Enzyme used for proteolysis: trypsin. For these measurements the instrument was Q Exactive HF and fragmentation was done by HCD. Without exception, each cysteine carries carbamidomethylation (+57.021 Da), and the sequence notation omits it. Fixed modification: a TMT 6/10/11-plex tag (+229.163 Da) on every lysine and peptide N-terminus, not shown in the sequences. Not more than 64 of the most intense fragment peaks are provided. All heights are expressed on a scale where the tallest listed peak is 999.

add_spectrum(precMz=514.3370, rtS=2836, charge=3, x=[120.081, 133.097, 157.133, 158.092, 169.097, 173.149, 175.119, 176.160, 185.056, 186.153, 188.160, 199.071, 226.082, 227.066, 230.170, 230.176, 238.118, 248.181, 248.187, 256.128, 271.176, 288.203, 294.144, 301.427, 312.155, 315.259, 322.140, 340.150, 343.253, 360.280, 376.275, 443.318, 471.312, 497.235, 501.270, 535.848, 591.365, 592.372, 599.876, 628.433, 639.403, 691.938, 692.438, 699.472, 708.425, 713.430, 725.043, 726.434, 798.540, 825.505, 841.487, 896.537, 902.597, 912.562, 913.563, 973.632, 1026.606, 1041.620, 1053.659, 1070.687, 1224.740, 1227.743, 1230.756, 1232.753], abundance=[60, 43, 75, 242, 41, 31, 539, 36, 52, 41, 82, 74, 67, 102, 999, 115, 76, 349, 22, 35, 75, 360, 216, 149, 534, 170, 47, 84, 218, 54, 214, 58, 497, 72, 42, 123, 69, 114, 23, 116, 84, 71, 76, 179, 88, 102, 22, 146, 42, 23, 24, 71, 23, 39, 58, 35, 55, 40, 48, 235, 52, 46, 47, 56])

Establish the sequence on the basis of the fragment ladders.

The neutral mass calculated from the precursor m/z 514.3370 and charge 3+ is 1539.989 Da.

The y series goes from the C-terminus, and its starting value is water plus a proton (19.018):
y1 376.275: +357.257 = K(+229.16)
y? 902.597: +526.322 = a gap that this step does not resolve
y? 973.632: +71.035 = A
y? 1070.687: +97.055 = P
Mass difference, last y ion to MH+: 470.31 = tentatively L/I + Q, after taking off the terminal +229.16, order unknown

b ladder, starting at 1.007 for a proton, read from the N-terminus:
b1 343.253: +342.246 = L/I with the terminal +229.16
b2 471.312: +128.059 = Q
b4 639.403: +168.091 = tentatively A + P, order unknown
b5 726.434: +87.031 = S
b6 825.505: +99.071 = V
b7 896.537: +71.032 = A
From the final b ion to the whole peptide (MH+ minus water): 626.45 = a gap that this step does not resolve

From b 896.537, y 376.275 and the neutral mass: 269.19 = tentatively L/I + R, order unknown

So far the sequence reads LQPASVA[269.19 Da]K, with masses in place of the unread parts. L = Leu or Ile.

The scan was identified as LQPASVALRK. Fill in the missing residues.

LR accounts for the 269.19 gap (calc. 269.185).
The peptide's calculated mass is 1539.987 Da.

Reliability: firm
Assignments: tag ion 230.170, int PAS-H2O 238.118, int PAS 256.128, a1 315.259, b1 343.253, y1 376.275, a2 443.318, b2 471.312, y8++ 535.848, y9-NH3++ 591.365, y9++ 599.876, y3-NH3 628.433, b4 639.403, y4-NH3 699.472, b5-H2O 708.425, b5 726.434, y5-NH3 798.540, b6 825.505, b7 896.537, y6 902.597, y7 973.632, y8-NH3 1053.659, y8 1070.687